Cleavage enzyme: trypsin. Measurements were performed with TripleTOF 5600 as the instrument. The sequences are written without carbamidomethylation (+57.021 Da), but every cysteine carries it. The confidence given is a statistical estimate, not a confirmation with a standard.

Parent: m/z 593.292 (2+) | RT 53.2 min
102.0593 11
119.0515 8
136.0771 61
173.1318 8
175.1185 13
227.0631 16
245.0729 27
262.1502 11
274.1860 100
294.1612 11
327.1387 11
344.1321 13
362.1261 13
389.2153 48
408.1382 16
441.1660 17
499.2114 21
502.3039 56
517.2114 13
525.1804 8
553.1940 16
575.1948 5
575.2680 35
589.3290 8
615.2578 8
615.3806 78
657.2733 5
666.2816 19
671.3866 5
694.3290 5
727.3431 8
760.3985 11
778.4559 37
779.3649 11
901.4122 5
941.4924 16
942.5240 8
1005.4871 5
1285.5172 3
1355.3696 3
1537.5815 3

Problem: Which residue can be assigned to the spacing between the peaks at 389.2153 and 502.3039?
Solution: The residue matching the gap of 113.0886 is leucine or isoleucine (L/I), residue mass 113.0841.

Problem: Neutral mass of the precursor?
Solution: First m/z − 1.00728, then × 2: 1184.569 Da.

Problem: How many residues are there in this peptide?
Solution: Its length is 9 residues.

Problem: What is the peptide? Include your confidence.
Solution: EDYYLIDVR
Chance of being right: 0.99

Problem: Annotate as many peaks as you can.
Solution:
136.0771 immonium Y
175.1185 y1
227.0631 b2-18
245.0729 b2
274.1860 y2
389.2153 y3
408.1382 b3
502.3039 y4
553.1940 b4-18
615.3806 y5
666.2816 b5-18
778.4559 y6
779.3649 b6-18
941.4924 y7